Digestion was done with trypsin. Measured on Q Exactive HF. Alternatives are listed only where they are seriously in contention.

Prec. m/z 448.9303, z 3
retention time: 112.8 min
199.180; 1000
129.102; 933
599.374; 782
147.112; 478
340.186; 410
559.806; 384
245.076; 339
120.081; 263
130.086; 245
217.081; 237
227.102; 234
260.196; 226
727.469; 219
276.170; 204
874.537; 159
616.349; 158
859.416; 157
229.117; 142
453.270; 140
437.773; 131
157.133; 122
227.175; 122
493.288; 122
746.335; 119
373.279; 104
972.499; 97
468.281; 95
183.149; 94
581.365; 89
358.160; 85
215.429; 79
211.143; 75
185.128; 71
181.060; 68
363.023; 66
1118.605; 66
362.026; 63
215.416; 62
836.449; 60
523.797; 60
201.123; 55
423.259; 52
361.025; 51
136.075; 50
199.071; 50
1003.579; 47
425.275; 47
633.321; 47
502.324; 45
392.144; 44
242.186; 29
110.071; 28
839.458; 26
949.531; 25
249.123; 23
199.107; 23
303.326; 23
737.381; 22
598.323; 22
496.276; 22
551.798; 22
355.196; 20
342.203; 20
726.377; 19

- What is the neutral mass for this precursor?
  Taking the proton mass 1.00728 off the m/z and then multiplying by 3 gives 1343.769 Da.

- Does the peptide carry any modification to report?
  Modifications to report: none.

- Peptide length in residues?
  The peptide has 11 residues.

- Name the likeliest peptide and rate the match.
  LIDEFKPEILK
Chance of being right: 0.99

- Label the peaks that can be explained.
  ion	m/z
Imm-F	120.081
y(1)-18	129.102
y(1)-17	130.086
y(1)	147.112
PE-28 internal	199.107
a(2)	199.180
ID-28 internal	201.123
DE-28 internal	217.081
PE internal	227.102
b(2)	227.175
ID internal	229.117
y(2)-18	242.186
DE internal	245.076
y(2)	260.196
FK internal	276.170
PEI internal	340.186
b(3)	342.203
KPE internal	355.196
IDE internal	358.160
y(3)	373.279
DEF internal	392.144
y(7)(2+)	437.773
PEIL internal	453.270
KPEI internal	468.281
y(8)-18(2+)	493.288
y(4)	502.324
y(9)(2+)	559.806
y(5)-18	581.365
y(5)	599.374
y(10)(2+)	616.349
y(6)	727.469
y(7)	874.537
b(8)	972.499
y(8)	1003.579
y(9)	1118.605

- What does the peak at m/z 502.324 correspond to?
  You are looking at y(4) at m/z 502.324, which corresponds to the last 4 residues (EILK), charge 1+.

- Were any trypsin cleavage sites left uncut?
  It has none.

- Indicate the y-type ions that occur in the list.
  y1, y2, y3, y4, y5, y6, y7, y8, y9 and y10.